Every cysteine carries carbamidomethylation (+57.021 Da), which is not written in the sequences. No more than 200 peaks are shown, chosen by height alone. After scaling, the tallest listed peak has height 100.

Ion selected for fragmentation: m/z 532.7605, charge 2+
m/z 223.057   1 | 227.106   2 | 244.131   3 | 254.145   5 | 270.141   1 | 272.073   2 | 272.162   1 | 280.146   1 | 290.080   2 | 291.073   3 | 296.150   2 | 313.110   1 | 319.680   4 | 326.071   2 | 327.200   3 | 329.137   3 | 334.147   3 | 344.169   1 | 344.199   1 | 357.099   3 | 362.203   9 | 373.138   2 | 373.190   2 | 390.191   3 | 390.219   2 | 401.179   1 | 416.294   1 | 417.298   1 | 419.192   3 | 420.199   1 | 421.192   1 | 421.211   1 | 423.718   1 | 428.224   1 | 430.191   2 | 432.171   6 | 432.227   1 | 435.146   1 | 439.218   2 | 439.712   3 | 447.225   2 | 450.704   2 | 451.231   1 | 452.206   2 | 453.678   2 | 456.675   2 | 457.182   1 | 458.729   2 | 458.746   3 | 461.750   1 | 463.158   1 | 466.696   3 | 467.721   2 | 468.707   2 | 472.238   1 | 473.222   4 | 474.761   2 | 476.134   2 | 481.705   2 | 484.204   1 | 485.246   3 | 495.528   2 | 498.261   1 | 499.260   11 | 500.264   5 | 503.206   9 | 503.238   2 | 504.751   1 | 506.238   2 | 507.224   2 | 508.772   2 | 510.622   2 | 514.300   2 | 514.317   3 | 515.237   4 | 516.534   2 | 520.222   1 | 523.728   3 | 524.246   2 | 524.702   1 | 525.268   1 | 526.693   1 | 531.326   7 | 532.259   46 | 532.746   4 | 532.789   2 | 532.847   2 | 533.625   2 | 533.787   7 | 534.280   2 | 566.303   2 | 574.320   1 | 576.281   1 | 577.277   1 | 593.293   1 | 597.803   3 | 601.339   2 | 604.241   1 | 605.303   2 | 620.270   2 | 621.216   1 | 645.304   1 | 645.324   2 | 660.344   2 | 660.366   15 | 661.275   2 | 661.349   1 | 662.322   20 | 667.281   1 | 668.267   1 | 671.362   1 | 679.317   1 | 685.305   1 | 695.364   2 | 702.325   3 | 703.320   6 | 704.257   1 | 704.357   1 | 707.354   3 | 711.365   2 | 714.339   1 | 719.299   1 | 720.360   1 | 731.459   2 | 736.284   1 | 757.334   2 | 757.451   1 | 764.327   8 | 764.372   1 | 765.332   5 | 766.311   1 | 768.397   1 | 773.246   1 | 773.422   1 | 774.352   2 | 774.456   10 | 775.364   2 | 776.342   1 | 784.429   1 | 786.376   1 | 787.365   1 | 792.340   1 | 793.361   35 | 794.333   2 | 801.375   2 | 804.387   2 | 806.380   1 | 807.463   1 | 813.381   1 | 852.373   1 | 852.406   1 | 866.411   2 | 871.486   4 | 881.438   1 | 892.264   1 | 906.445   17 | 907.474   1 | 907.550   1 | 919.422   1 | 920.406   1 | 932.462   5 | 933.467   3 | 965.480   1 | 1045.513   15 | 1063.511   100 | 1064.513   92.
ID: GTLMYHAGSK
P(correct): 99%
PTMs: none
Precursor error: -5.3 ppm
Share of listed intensity explained: 32%
Observed mass: 1063.506 Da
Assigned peaks: 272.162 b3, 362.203 y4, 432.171 int MYH, 450.704 b9-H2O^2+, 499.260 y5, 500.264 y5 iso1, 503.206 int MYHA, 524.246 precursor-NH3^2+, 662.322 y6, 685.305 b6-H2O, 703.320 b6, 774.352 b7, 776.342 y7-NH3, 793.361 y7, 906.445 y8, 1064.513 precursor

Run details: The sample was obtained from Saccharomyces cerevisiae. Recorded for this sample: strain: BY4741; material: isolated vacuoles; genotype: vps35 deletion; time: stationary phase. Digestion enzyme: trypsin. Spectra were acquired on timsTOF Pro.